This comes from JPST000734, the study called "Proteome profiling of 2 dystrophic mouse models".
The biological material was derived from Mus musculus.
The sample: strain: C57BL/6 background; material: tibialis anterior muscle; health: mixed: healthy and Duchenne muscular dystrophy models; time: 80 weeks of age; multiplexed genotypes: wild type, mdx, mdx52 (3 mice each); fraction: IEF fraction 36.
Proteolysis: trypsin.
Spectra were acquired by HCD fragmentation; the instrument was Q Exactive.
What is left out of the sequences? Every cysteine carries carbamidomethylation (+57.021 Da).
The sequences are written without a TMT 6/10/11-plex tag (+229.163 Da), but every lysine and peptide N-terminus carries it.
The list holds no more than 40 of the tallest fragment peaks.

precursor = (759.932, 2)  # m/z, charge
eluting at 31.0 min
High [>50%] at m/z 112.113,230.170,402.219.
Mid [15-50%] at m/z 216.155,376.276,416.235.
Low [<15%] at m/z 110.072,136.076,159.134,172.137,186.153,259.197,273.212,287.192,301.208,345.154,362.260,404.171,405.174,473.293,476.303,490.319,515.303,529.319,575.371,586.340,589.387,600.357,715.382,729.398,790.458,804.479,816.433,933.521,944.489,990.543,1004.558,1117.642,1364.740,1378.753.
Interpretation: AE(+14.02)AAESQVNK, probability 0.90
Modified residues: methylation on E2
Molecular formula: C59[13C]8H113N15[15N]2O22
Monoisotopic mass: 1517.8455 Da
Bond coverage: 7 of 9
Protein match: Myosin, heavy chain 15 (Myh15, E9Q264)
Location: 1901-1910
Species: Mus musculus
Measured neutral mass: 1517.849 Da
Fragment assignments: cleaved tag 230.170, y1+ 376.276, y2+ 490.319, b3+ 515.303, y3+ 589.387, b4+ 586.340, y7+ 1004.558, y5+ 804.479, b1+ 301.208, a1+ 273.212, b5+ 715.382, y6+ 933.521, y2-NH3+ 473.293